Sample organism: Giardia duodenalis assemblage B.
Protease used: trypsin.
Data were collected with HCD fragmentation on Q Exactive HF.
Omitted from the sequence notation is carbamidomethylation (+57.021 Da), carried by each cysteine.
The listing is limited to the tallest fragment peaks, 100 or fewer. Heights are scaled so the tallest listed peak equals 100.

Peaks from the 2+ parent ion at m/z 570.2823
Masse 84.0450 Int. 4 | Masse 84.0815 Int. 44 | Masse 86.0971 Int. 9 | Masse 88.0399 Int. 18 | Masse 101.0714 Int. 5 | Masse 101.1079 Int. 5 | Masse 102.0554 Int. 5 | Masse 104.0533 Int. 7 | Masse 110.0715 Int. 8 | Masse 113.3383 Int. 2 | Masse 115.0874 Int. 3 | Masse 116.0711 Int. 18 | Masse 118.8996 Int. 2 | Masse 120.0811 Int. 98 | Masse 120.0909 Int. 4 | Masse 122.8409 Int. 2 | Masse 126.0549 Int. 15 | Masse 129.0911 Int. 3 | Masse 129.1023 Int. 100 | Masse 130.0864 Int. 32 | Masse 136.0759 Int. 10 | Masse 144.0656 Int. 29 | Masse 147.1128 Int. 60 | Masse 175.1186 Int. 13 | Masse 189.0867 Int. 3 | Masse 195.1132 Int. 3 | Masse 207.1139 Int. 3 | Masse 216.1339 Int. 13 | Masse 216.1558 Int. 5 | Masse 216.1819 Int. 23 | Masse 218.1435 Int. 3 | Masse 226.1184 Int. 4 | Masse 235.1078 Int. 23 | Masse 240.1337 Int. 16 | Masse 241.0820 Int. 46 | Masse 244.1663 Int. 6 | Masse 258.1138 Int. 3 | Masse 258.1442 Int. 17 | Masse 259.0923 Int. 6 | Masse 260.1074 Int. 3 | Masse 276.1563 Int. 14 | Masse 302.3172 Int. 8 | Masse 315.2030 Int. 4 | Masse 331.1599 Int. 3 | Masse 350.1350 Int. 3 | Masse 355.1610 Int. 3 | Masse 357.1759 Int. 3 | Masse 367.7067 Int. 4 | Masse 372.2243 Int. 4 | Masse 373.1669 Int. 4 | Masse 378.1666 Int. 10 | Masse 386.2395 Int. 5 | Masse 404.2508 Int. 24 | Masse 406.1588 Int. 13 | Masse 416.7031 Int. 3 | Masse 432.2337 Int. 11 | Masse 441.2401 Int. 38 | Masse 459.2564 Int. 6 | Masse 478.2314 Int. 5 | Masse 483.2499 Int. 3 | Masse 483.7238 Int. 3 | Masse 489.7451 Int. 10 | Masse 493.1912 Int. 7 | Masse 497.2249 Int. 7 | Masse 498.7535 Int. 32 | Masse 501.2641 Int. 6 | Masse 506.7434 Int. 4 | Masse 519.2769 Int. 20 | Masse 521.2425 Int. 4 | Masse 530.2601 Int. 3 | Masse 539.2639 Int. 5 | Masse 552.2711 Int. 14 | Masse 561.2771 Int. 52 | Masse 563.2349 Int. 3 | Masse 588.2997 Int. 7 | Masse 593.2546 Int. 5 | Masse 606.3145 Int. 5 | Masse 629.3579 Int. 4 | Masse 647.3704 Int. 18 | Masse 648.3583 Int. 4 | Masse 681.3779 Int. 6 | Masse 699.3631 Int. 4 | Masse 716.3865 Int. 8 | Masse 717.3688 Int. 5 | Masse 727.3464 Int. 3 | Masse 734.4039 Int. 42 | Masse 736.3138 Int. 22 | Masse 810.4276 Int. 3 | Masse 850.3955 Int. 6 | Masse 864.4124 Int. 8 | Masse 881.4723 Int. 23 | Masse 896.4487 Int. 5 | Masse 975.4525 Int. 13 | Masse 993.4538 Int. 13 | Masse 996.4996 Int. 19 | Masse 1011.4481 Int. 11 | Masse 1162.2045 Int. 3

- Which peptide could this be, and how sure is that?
  (ac)-TDFSKDKEK
Conf.: almost certain

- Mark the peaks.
  129.1023 is y1-H2O | 120.0811 is Imm-F | 147.1128 is y1 | 561.2771 is parent-H2O++ | 241.0820 is b2-H2O | 84.0815 is Imm-K-NH3 | 734.4039 is y6 | 441.2401 is y7++ | 498.7535 is y8++ | 130.0864 is y1-NH3 | 144.0656 is b1 | 404.2508 is y3 | 235.1078 is internal-FS | 881.4723 is y7 | 736.3138 is b6 | 519.2769 is y4 | 996.4996 is y8 | 647.3704 is y5 | 116.0711 is a1 | 88.0399 is Imm-D | 258.1442 is y2-H2O | 276.1563 is y2 | 216.1339 is internal-SK | 406.1588 is b3 | 993.4538 is b8 | 432.2337 is y7-H2O++ | 378.1666 is a3 | 489.7451 is y8-H2O++ | 716.3865 is y6-H2O | 864.4124 is b7 | 493.1912 is b4 | 497.2249 is b8++ | 259.0923 is b2 | 459.2564 is internal-SKDK | 501.2641 is y4-H2O | 102.0554 is Imm-E | 478.2314 is internal-DFSK | 386.2395 is y3-H2O | 101.1079 is Imm-K | 372.2243 is internal-KDK | 84.0450 is Imm-E-H2O | 629.3579 is y5-H2O | 367.7067 is y6++ | 350.1350 is internal-DFS | 207.1139 is internal-FS-CO | 331.1599 is internal-SKD

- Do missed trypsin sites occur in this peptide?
  2: after K5 and K7.